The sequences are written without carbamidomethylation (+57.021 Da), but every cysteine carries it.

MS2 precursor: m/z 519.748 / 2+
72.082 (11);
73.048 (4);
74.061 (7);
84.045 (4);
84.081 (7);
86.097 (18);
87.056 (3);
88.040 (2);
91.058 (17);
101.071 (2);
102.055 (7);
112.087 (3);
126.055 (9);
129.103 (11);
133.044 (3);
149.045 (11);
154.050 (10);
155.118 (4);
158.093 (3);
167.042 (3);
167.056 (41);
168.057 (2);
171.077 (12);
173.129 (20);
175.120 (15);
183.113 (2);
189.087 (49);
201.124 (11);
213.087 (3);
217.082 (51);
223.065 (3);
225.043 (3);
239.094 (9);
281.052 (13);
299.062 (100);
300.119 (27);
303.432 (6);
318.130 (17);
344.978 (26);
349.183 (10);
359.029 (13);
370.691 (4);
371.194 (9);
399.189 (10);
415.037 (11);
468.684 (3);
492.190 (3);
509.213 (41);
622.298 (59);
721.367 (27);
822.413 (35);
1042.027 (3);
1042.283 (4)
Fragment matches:
622.298: y(5)
217.082: b(2)
189.087: a(2)
509.213: y(4)
822.413: y(7)
721.367: y(6)
300.119: b(3)-H2O
173.129: int TV-CO
86.097: Imm-L/I
318.130: b(3)
175.120: y(1)
201.124: int TV
72.082: Imm-V
399.189: b(4)-H2O
349.183: y(3)
74.061: Imm-T
102.055: Imm-E
84.045: Imm-E-H2O
158.093: y(1)-NH3
492.190: y(4)-NH3
133.044: Imm-C(cam)
112.087: Imm-R-NH3
183.113: int TV-H2O
Peptide call: SETVICSSR - 0.99
Modified residues: only the fixed ones; Molecular formula: C40H71N13O17S; Matched intensity: 56%; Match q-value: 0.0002; Residues whose order the peaks leave open: S1-E2

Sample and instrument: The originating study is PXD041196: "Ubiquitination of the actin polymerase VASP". Sample source (organism): Homo sapiens. Sample details: strain: HEK293; material: immunoprecipitated Myc-VASP gel band; genotype: overexpression of Myc-tagged human VASP; treatment: MG-132; dose: 10 µM; time: 1 h; extract: Myc immunoprecipitation. Peptides were produced with trypsin as the protease. Instrument = Q Exactive HF; fragmentation = HCD.